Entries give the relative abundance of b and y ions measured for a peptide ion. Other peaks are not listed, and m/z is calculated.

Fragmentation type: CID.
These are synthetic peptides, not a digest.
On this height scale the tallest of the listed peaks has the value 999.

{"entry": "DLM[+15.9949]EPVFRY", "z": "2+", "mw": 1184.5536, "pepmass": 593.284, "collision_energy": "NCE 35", "ms2": [
  {"Mz": 182.0812, "height": 60, "ion": "y1"},
  {"Mz": 229.1183, "height": 30, "ion": "b2"},
  {"Mz": 338.1823, "height": 270, "ion": "y2"},
  {"Mz": 341.1896, "height": 10, "ion": "y5^2"},
  {"Mz": 376.1537, "height": 170, "ion": "b3"},
  {"Mz": 479.2286, "height": 779, "ion": "y7^2"},
  {"Mz": 485.2507, "height": 220, "ion": "y3"},
  {"Mz": 502.7471, "height": 470, "ion": "b8^2"},
  {"Mz": 505.1963, "height": 370, "ion": "b4"},
  {"Mz": 535.7706, "height": 100, "ion": "y8^2"},
  {"Mz": 584.3191, "height": 300, "ion": "y4"},
  {"Mz": 681.3719, "height": 999, "ion": "y5"},
  {"Mz": 701.3174, "height": 110, "ion": "b6"},
  {"Mz": 810.4145, "height": 500, "ion": "y6"},
  {"Mz": 848.3859, "height": 180, "ion": "b7"},
  {"Mz": 957.4499, "height": 120, "ion": "y7"},
  {"Mz": 1004.4870, "height": 130, "ion": "b8"}
]}

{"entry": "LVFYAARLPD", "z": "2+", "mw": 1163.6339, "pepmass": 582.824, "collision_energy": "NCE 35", "ms2": [
  {"Mz": 213.1598, "height": 109, "ion": "b2"},
  {"Mz": 231.0975, "height": 478, "ion": "y2"},
  {"Mz": 286.1635, "height": 11, "ion": "y5^2"},
  {"Mz": 344.1816, "height": 206, "ion": "y3"},
  {"Mz": 360.2282, "height": 109, "ion": "b3"},
  {"Mz": 403.2138, "height": 22, "ion": "y7^2"},
  {"Mz": 411.2371, "height": 65, "ion": "b7^2"},
  {"Mz": 467.7791, "height": 195, "ion": "b8^2"},
  {"Mz": 476.7480, "height": 489, "ion": "y8^2"},
  {"Mz": 500.2827, "height": 271, "ion": "y4"},
  {"Mz": 516.3055, "height": 999, "ion": "b9^2"},
  {"Mz": 523.2915, "height": 228, "ion": "b4"},
  {"Mz": 526.2822, "height": 901, "ion": "y9^2"},
  {"Mz": 571.3198, "height": 413, "ion": "y5"},
  {"Mz": 594.3286, "height": 130, "ion": "b5"},
  {"Mz": 642.3569, "height": 315, "ion": "y6"},
  {"Mz": 665.3657, "height": 141, "ion": "b6"},
  {"Mz": 805.4203, "height": 239, "ion": "y7"},
  {"Mz": 821.4669, "height": 250, "ion": "b7"},
  {"Mz": 934.5509, "height": 934, "ion": "b8"},
  {"Mz": 952.4887, "height": 413, "ion": "y8"},
  {"Mz": 1031.6036, "height": 22, "ion": "b9"},
  {"Mz": 1051.5571, "height": 22, "ion": "y9"}
]}

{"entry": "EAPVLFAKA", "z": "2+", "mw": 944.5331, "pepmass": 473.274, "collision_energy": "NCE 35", "ms2": [
  {"Mz": 201.0870, "height": 180, "ion": "b2"},
  {"Mz": 218.1499, "height": 10, "ion": "y2"},
  {"Mz": 289.1870, "height": 10, "ion": "y3"},
  {"Mz": 373.2340, "height": 999, "ion": "y7^2"},
  {"Mz": 397.2082, "height": 20, "ion": "b4"},
  {"Mz": 428.7500, "height": 170, "ion": "b8^2"},
  {"Mz": 436.2554, "height": 30, "ion": "y4"},
  {"Mz": 510.2922, "height": 50, "ion": "b5"},
  {"Mz": 549.3395, "height": 20, "ion": "y5"},
  {"Mz": 657.3607, "height": 40, "ion": "b6"},
  {"Mz": 728.3978, "height": 40, "ion": "b7"},
  {"Mz": 745.4607, "height": 480, "ion": "y7"},
  {"Mz": 856.4927, "height": 20, "ion": "b8"}
]}

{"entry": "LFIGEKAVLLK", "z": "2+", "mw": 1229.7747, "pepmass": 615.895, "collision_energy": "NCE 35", "ms2": [
  {"Mz": 260.1969, "height": 71, "ion": "y2"},
  {"Mz": 261.1598, "height": 285, "ion": "b2"},
  {"Mz": 400.7657, "height": 143, "ion": "y7^2"},
  {"Mz": 429.2764, "height": 999, "ion": "y8^2"},
  {"Mz": 485.8184, "height": 928, "ion": "y9^2"},
  {"Mz": 486.2999, "height": 285, "ion": "b9^2"},
  {"Mz": 543.3865, "height": 143, "ion": "y5"},
  {"Mz": 559.3526, "height": 285, "ion": "y10^2"},
  {"Mz": 560.3079, "height": 143, "ion": "b5"},
  {"Mz": 671.4814, "height": 143, "ion": "y6"},
  {"Mz": 800.5240, "height": 71, "ion": "y7"},
  {"Mz": 857.5455, "height": 714, "ion": "y8"},
  {"Mz": 858.5084, "height": 357, "ion": "b8"},
  {"Mz": 970.6295, "height": 428, "ion": "y9"},
  {"Mz": 971.5924, "height": 357, "ion": "b9"},
  {"Mz": 1084.6765, "height": 214, "ion": "b10"}
]}

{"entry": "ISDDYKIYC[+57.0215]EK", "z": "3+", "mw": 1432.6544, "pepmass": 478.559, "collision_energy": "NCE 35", "ms2": [
  {"Mz": 201.1234, "height": 40, "ion": "b2"},
  {"Mz": 356.6703, "height": 20, "ion": "y5^2"},
  {"Mz": 420.7178, "height": 10, "ion": "y6^2"},
  {"Mz": 431.1772, "height": 120, "ion": "b4"},
  {"Mz": 436.1860, "height": 20, "ion": "y3"},
  {"Mz": 502.2495, "height": 260, "ion": "y7^2"},
  {"Mz": 559.7630, "height": 30, "ion": "y8^2"},
  {"Mz": 594.2406, "height": 10, "ion": "b5"},
  {"Mz": 599.2494, "height": 30, "ion": "y4"},
  {"Mz": 617.2764, "height": 490, "ion": "y9^2"},
  {"Mz": 660.7925, "height": 999, "ion": "y10^2"},
  {"Mz": 712.3334, "height": 40, "ion": "y5"},
  {"Mz": 722.3356, "height": 10, "ion": "b6"}
]}

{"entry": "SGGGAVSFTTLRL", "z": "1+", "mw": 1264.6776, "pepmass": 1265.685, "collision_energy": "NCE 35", "ms2": [
  {"Mz": 401.2871, "height": 40, "ion": "y3"},
  {"Mz": 429.2092, "height": 40, "ion": "b6"},
  {"Mz": 502.3347, "height": 40, "ion": "y4"},
  {"Mz": 516.2413, "height": 20, "ion": "b7"},
  {"Mz": 603.3824, "height": 50, "ion": "y5"},
  {"Mz": 663.3097, "height": 50, "ion": "b8"},
  {"Mz": 750.4509, "height": 90, "ion": "y6"},
  {"Mz": 764.3574, "height": 30, "ion": "b9"},
  {"Mz": 837.4828, "height": 100, "ion": "y7"},
  {"Mz": 865.4050, "height": 20, "ion": "b10"},
  {"Mz": 936.5513, "height": 70, "ion": "y8"},
  {"Mz": 978.4891, "height": 50, "ion": "b11"},
  {"Mz": 1007.5884, "height": 50, "ion": "y9"},
  {"Mz": 1064.6099, "height": 90, "ion": "y10"},
  {"Mz": 1121.6313, "height": 150, "ion": "y11"},
  {"Mz": 1134.5902, "height": 999, "ion": "b12"},
  {"Mz": 1178.6528, "height": 70, "ion": "y12"}
]}

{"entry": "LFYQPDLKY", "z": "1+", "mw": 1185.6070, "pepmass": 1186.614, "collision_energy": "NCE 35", "ms2": [
  {"Mz": 423.2602, "height": 130, "ion": "y3"},
  {"Mz": 424.2231, "height": 50, "ion": "b3"},
  {"Mz": 538.2871, "height": 40, "ion": "y4"},
  {"Mz": 552.2817, "height": 140, "ion": "b4"},
  {"Mz": 635.3399, "height": 999, "ion": "y5"},
  {"Mz": 649.3344, "height": 20, "ion": "b5"},
  {"Mz": 763.3985, "height": 30, "ion": "y6"},
  {"Mz": 764.3614, "height": 160, "ion": "b6"},
  {"Mz": 877.4454, "height": 689, "ion": "b7"},
  {"Mz": 926.4618, "height": 300, "ion": "y7"},
  {"Mz": 1005.5404, "height": 280, "ion": "b8"},
  {"Mz": 1073.5303, "height": 50, "ion": "y8"}
]}

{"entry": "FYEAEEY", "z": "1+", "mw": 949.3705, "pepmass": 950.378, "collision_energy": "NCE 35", "ms2": [
  {"Mz": 311.1237, "height": 60, "ion": "y2"},
  {"Mz": 440.1664, "height": 120, "ion": "y3"},
  {"Mz": 511.2035, "height": 220, "ion": "y4"},
  {"Mz": 640.2460, "height": 529, "ion": "y5"},
  {"Mz": 769.3039, "height": 999, "ion": "b6"},
  {"Mz": 803.3094, "height": 30, "ion": "y6"}
]}

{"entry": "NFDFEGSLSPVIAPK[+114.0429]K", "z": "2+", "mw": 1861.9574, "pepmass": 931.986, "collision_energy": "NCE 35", "ms2": [
  {"Mz": 377.1456, "height": 70, "ion": "b3"},
  {"Mz": 389.2507, "height": 80, "ion": "y2"},
  {"Mz": 486.3035, "height": 739, "ion": "y3"},
  {"Mz": 524.2140, "height": 40, "ion": "b4"},
  {"Mz": 533.8346, "height": 50, "ion": "y9^2"},
  {"Mz": 557.3406, "height": 599, "ion": "y4"},
  {"Mz": 577.3506, "height": 10, "ion": "y10^2"},
  {"Mz": 605.8613, "height": 20, "ion": "y11^2"},
  {"Mz": 653.2566, "height": 110, "ion": "b5"},
  {"Mz": 670.4246, "height": 220, "ion": "y5"},
  {"Mz": 710.2780, "height": 140, "ion": "b6"},
  {"Mz": 743.9169, "height": 270, "ion": "y13^2"},
  {"Mz": 769.4930, "height": 60, "ion": "y6"},
  {"Mz": 797.3101, "height": 110, "ion": "b7"},
  {"Mz": 801.4303, "height": 110, "ion": "y14^2"},
  {"Mz": 858.9332, "height": 70, "ion": "b15^2"},
  {"Mz": 866.5458, "height": 999, "ion": "y7"},
  {"Mz": 874.9645, "height": 360, "ion": "y15^2"},
  {"Mz": 910.3941, "height": 180, "ion": "b8"},
  {"Mz": 953.5778, "height": 649, "ion": "y8"},
  {"Mz": 997.4261, "height": 220, "ion": "b9"},
  {"Mz": 1066.6619, "height": 250, "ion": "y9"},
  {"Mz": 1094.4789, "height": 10, "ion": "b10"},
  {"Mz": 1153.6940, "height": 140, "ion": "y10"},
  {"Mz": 1193.5474, "height": 80, "ion": "b11"},
  {"Mz": 1210.7155, "height": 460, "ion": "y11"},
  {"Mz": 1306.6313, "height": 200, "ion": "b12"},
  {"Mz": 1339.7579, "height": 160, "ion": "y12"},
  {"Mz": 1377.6685, "height": 200, "ion": "b13"},
  {"Mz": 1474.7213, "height": 10, "ion": "b14"},
  {"Mz": 1486.8264, "height": 60, "ion": "y13"},
  {"Mz": 1601.8534, "height": 40, "ion": "y14"},
  {"Mz": 1716.8591, "height": 40, "ion": "b15"}
]}

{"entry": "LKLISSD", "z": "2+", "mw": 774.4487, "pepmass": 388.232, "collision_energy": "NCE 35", "ms2": [
  {"Mz": 221.0768, "height": 90, "ion": "y2"},
  {"Mz": 242.1863, "height": 599, "ion": "b2"},
  {"Mz": 278.1969, "height": 10, "ion": "b5^2"},
  {"Mz": 308.1089, "height": 999, "ion": "y3"},
  {"Mz": 321.7129, "height": 10, "ion": "b6^2"},
  {"Mz": 355.2704, "height": 200, "ion": "b3"},
  {"Mz": 421.1929, "height": 120, "ion": "y4"},
  {"Mz": 468.3544, "height": 899, "ion": "b4"},
  {"Mz": 534.2770, "height": 669, "ion": "y5"},
  {"Mz": 555.3865, "height": 180, "ion": "b5"},
  {"Mz": 662.3719, "height": 150, "ion": "y6"}
]}

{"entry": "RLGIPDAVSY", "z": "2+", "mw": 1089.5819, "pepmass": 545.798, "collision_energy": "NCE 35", "ms2": [
  {"Mz": 182.0812, "height": 170, "ion": "y1"},
  {"Mz": 269.1132, "height": 649, "ion": "y2"},
  {"Mz": 270.1924, "height": 60, "ion": "b2"},
  {"Mz": 362.2110, "height": 20, "ion": "b7^2"},
  {"Mz": 368.1816, "height": 40, "ion": "y3"},
  {"Mz": 411.7452, "height": 140, "ion": "b8^2"},
  {"Mz": 440.2980, "height": 350, "ion": "b4"},
  {"Mz": 455.2613, "height": 480, "ion": "b9^2"},
  {"Mz": 537.3508, "height": 60, "ion": "b5"},
  {"Mz": 651.2985, "height": 300, "ion": "y6"},
  {"Mz": 652.3777, "height": 90, "ion": "b6"},
  {"Mz": 723.4148, "height": 100, "ion": "b7"},
  {"Mz": 821.4039, "height": 10, "ion": "y8"},
  {"Mz": 822.4832, "height": 999, "ion": "b8"},
  {"Mz": 909.5153, "height": 270, "ion": "b9"}
]}

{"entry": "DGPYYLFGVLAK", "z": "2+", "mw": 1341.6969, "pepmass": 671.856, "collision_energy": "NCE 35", "ms2": [
  {"Mz": 218.1499, "height": 50, "ion": "y2"},
  {"Mz": 270.1085, "height": 40, "ion": "b3"},
  {"Mz": 331.2340, "height": 190, "ion": "y3"},
  {"Mz": 430.3024, "height": 100, "ion": "y4"},
  {"Mz": 433.1718, "height": 70, "ion": "b4"},
  {"Mz": 455.7735, "height": 40, "ion": "y8^2"},
  {"Mz": 487.3239, "height": 310, "ion": "y5"},
  {"Mz": 537.3051, "height": 30, "ion": "y9^2"},
  {"Mz": 585.8315, "height": 999, "ion": "y10^2"},
  {"Mz": 596.2351, "height": 300, "ion": "b5"},
  {"Mz": 614.3422, "height": 220, "ion": "y11^2"},
  {"Mz": 634.3923, "height": 500, "ion": "y6"},
  {"Mz": 709.3192, "height": 220, "ion": "b6"},
  {"Mz": 747.4763, "height": 599, "ion": "y7"},
  {"Mz": 856.3876, "height": 160, "ion": "b7"},
  {"Mz": 910.5397, "height": 390, "ion": "y8"},
  {"Mz": 913.4091, "height": 60, "ion": "b8"},
  {"Mz": 1012.4775, "height": 210, "ion": "b9"},
  {"Mz": 1073.6030, "height": 60, "ion": "y9"},
  {"Mz": 1125.5615, "height": 180, "ion": "b10"},
  {"Mz": 1170.6558, "height": 10, "ion": "y10"},
  {"Mz": 1196.5986, "height": 70, "ion": "b11"}
]}

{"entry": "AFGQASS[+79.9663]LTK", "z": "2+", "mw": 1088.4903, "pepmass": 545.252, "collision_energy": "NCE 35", "ms2": [
  {"Mz": 219.1128, "height": 360, "ion": "b2"},
  {"Mz": 248.1605, "height": 110, "ion": "y2"},
  {"Mz": 276.1343, "height": 130, "ion": "b3"},
  {"Mz": 343.6597, "height": 40, "ion": "y6^2"},
  {"Mz": 361.2445, "height": 90, "ion": "y3"},
  {"Mz": 404.1928, "height": 290, "ion": "b4"},
  {"Mz": 407.6890, "height": 80, "ion": "y7^2"},
  {"Mz": 436.1997, "height": 200, "ion": "y8^2"},
  {"Mz": 475.2299, "height": 270, "ion": "b5"},
  {"Mz": 509.7339, "height": 330, "ion": "y9^2"},
  {"Mz": 528.2429, "height": 649, "ion": "y4"},
  {"Mz": 562.2620, "height": 60, "ion": "b6"},
  {"Mz": 615.2750, "height": 330, "ion": "y5"},
  {"Mz": 686.3121, "height": 549, "ion": "y6"},
  {"Mz": 729.2604, "height": 40, "ion": "b7"},
  {"Mz": 814.3706, "height": 50, "ion": "y7"},
  {"Mz": 842.3444, "height": 50, "ion": "b8"},
  {"Mz": 871.3921, "height": 999, "ion": "y8"},
  {"Mz": 943.3921, "height": 110, "ion": "b9"}
]}